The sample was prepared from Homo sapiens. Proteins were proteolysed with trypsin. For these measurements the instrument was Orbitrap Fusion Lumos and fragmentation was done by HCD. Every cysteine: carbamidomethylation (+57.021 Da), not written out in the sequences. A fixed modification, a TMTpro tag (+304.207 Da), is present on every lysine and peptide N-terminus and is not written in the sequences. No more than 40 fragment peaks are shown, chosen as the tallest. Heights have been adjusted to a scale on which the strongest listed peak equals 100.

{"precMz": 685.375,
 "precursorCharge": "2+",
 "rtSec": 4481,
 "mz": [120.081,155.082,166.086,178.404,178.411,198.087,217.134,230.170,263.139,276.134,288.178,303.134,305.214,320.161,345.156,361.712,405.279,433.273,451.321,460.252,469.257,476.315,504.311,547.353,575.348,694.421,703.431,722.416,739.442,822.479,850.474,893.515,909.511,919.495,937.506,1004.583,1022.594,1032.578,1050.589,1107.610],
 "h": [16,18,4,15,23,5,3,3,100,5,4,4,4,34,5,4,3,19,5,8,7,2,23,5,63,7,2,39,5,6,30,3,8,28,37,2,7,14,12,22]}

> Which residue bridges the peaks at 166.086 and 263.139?
The two peaks differ by 97.053; this matches proline (P), residue mass 97.053.

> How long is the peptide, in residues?
A total of 10 residues.

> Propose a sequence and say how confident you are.
  QAAFQSLGPF - 0.99

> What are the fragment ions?
immonium F = 120.081; int(GP) = 155.082; y1 = 166.086; y2 = 263.139; int(FQ) = 276.134; tag ion = 305.214; y3 = 320.161; a1 = 405.279; b1 = 433.273; a2 = 476.315; b2 = 504.311; a3 = 547.353; b3 = 575.348; a4 = 694.421; b4 = 722.416; a5 = 822.479; b5 = 850.474; a6 = 909.511; b6-H2O = 919.495; b6 = 937.506; a7 = 1022.594; b7-H2O = 1032.578; b7 = 1050.589; b8 = 1107.610

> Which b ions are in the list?
b1, b2, b3, b4, b5, b6, b7 and b8.

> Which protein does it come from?
Putative serine/threonine-protein phosphatase 4 regulatory subunit 1-like (PPP4R1L, Q9P1A2), residues 259 to 268; it is shared, with other genes numbering 1.